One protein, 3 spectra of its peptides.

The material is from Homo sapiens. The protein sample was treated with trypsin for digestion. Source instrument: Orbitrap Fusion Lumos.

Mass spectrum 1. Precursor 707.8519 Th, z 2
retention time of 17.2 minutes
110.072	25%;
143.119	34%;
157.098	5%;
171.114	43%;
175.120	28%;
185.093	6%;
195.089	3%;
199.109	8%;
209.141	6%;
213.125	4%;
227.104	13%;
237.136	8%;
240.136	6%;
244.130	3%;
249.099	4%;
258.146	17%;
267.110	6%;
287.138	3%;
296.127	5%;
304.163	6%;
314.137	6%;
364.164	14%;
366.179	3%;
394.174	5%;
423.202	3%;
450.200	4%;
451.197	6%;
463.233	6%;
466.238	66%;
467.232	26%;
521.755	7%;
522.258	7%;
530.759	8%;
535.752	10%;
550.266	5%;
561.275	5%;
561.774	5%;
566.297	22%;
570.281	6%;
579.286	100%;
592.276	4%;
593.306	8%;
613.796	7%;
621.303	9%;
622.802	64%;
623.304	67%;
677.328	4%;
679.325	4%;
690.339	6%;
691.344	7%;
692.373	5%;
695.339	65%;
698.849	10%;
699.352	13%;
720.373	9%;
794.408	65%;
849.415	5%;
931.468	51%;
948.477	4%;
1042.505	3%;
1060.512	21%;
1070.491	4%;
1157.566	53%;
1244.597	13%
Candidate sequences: {"GLSPEHVEVYER": "99%"}
Fragment annotation: 175.12 = y1 | 304.16 = y2 | 467.23 = y3 | 566.30 = y4 | 695.34 = y5 | 794.41 = y6 | 931.47 = y7 | 466.24 = y7 2+ | 1060.51 = y8 | 530.76 = y8 2+ | 1157.57 = y9 | 579.29 = y9 2+ | 1244.60 = y10 | 622.80 = y10 2+ | 171.11 = b2 | 258.15 = b3 | 621.30 = b6 | 720.37 = b7 | 849.42 = b8 | 948.48 = b9 | 287.14 = y2-NH3 | 450.20 = y3-NH3 | 677.33 = y5-H2O | 1042.51 = y8-H2O | 521.76 = y8-H2O 2+ | 570.28 = y9-H2O 2+ | 613.80 = y10-H2O 2+ | 240.14 = b3-H2O | 143.12 = a2 | 593.31 = a6 | 692.37 = a7 | 698.85 = p-H2O 2+ | 157.10 = internal SP-CO | 185.09 = internal SP | 199.11 = internal PE-CO | 209.14 = internal HV-CO | 227.10 = internal PE | 237.14 = internal HV | 249.10 = internal EH-H2O | 267.11 = internal EH | 296.13 = internal SPE-H2O | 314.14 = internal SPE | 364.16 = internal PEH | 366.18 = internal EHV | 451.20 = internal SPEH | 463.23 = internal PEHV | 592.28 = internal PEHVE | 691.34 = internal PEHVEV | 110.07 = imm H | 522.26 = y8-H2O 2+ 13C | 623.30 = y10 2+ 13C | 699.35 = p-H2O 2+ 13C

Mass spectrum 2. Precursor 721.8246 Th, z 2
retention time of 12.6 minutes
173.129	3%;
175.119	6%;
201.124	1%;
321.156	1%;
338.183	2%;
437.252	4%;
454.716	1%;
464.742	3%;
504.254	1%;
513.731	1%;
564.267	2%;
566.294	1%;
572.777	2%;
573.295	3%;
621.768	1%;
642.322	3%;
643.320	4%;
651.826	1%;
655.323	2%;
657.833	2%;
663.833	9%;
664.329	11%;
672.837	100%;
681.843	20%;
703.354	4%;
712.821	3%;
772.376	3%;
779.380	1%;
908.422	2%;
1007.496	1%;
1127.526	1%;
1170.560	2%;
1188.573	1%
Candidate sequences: {"SLSERS(+79.97)HEVYR": "99%"}
Fragment annotation: 175.12 = y1 | 338.18 = y2 | 437.25 = y3 | 566.29 = y4 | 703.35 = y5 | 513.73 = y7 2+ | 621.77 = y9 2+ | 201.12 = b2 | 573.30 = b5 | 321.16 = y2-NH3 | 772.38 = y6-H3PO4 | 464.74 = y7-H3PO4 2+ | 572.78 = y9-H3PO4 2+ | 642.32 = b6-H3PO4 | 779.38 = b7-H3PO4 | 908.42 = b8-H3PO4 | 454.72 = b8-H3PO4 2+ | 1007.50 = b9-H3PO4 | 504.25 = b9-H3PO4 2+ | 1170.56 = b10-H3PO4 | 173.13 = a2 | 672.84 = p-H3PO4 2+ | 712.82 = p-H2O 2+

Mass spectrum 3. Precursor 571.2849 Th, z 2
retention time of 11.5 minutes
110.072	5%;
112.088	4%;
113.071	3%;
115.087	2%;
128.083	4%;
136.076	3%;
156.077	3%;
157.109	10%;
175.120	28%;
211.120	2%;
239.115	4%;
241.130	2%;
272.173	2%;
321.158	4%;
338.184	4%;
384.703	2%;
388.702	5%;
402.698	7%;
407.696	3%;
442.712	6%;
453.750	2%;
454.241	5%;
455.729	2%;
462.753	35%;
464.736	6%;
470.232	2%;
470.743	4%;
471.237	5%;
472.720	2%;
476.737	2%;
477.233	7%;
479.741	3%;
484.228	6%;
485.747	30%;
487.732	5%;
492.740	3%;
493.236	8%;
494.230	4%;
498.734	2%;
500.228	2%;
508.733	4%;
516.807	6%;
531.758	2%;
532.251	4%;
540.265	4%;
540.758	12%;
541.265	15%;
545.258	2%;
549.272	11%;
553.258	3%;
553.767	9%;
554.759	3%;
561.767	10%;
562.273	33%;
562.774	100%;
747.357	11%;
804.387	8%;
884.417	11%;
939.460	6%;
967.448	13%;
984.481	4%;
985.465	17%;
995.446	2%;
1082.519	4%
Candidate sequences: {"RTHGQSHYR": "99%"}
Fragment annotation: 175.12 = y1 | 338.18 = y2 | 562.27 = y4 | 747.36 = y6 | 884.42 = y7 | 442.71 = y7 2+ | 985.47 = y8 | 493.24 = y8 2+ | 804.39 = b7 | 402.70 = b7 2+ | 967.45 = b8 | 484.23 = b8 2+ | 157.11 = y1-H2O | 321.16 = y2-NH3 | 241.13 = b2-NH3 | 939.46 = a8 | 562.77 = p-NH3 2+ | 211.12 = internal TH-CO | 239.12 = internal TH | 110.07 = imm H | 112.09 = imm R-NH3 | 136.08 = imm Y

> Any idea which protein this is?
Protamine-2 (PRM2, P04554).

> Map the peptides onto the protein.
SLSERSHEVYR (8-18), GLSPEHVEVYER (35-46), RTHGQSHYR (46-54).

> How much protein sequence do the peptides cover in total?
31 of 102 residues covered (30%).